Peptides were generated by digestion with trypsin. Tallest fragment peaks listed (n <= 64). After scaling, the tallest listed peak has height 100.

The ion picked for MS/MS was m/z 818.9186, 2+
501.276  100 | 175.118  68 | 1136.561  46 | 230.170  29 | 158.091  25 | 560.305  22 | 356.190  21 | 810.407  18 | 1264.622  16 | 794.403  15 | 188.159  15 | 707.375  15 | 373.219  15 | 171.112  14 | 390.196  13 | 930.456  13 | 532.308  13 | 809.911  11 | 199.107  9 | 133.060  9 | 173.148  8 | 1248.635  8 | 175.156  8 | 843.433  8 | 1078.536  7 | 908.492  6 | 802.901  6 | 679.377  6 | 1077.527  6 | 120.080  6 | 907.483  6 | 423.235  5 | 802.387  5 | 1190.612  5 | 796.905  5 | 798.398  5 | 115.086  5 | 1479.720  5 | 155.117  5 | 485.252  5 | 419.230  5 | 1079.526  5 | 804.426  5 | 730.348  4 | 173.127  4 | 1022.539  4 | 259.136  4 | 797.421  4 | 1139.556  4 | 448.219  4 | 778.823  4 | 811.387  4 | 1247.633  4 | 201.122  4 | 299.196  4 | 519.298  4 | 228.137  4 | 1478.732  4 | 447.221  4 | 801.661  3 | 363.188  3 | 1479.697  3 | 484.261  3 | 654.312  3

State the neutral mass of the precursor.
1635.823 Da, which is the difference m/z − 1.00728 multiplied by 2.

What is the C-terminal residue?
R, that is, arginine.

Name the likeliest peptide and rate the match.
[TMT6plex]-C[Carbamidomethyl]GLFSLNDQPTR [secure, 99%]

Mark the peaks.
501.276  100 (y(4)) | 175.118  68 (y(1)) | 1136.561  46 (b(8)) | 230.170  29 (tag ion) | 158.091  25 (y(1)-NH3) | 560.305  22 (b(3)) | 356.190  21 (y(3)-NH3) | 810.407  18 (parent-NH3 2+) | 1264.622  16 (b(9)) | 794.403  15 (b(5)) | 188.159  15 (unknown) | 707.375  15 (b(4)) | 373.219  15 (y(3)) | 171.112  14 (internal GL) | 390.196  13 (b(1)) | 930.456  13 (y(8)) | 532.308  13 (a(3)) | 809.911  11 (parent-H2O 2+) | 199.107  9 (internal PT) | 133.060  9 (unknown) | 173.148  8 (unknown) | 1248.635  8 (unknown) | 175.156  8 (unknown) | 843.433  8 (y(7)) | 1078.536  7 (y(9) isotope) | 908.492  6 (b(6) isotope) | 802.901  6 (unknown) | 679.377  6 (a(4)) | 1077.527  6 (y(9)) | 120.080  6 (immonium F) | 907.483  6 (b(6)) | 423.235  5 (unknown) | 802.387  5 (unknown) | 1190.612  5 (y(10)) | 796.905  5 (unknown) | 798.398  5 (unknown) | 115.086  5 (unknown) | 1479.720  5 (unknown) | 155.117  5 (unknown) | 485.252  5 (unknown) | 419.230  5 (a(2)) | 1079.526  5 (unknown) | 804.426  5 (unknown) | 730.348  4 (y(6)) | 173.127  4 (internal SL-CO) | 1022.539  4 (unknown) | 259.136  4 (y(2)-NH3) | 797.421  4 (unknown) | 1139.556  4 (unknown) | 448.219  4 (unknown) | 778.823  4 (unknown) | 811.387  4 (unknown) | 1247.633  4 (y(11)) | 201.122  4 (internal SL) | 299.196  4 (unknown) | 519.298  4 (unknown) | 228.137  4 (unknown) | 1478.732  4 (unknown) | 447.221  4 (b(2)) | 801.661  3 (unknown) | 363.188  3 (unknown) | 1479.697  3 (unknown) | 484.261  3 (unknown) | 654.312  3 (unknown)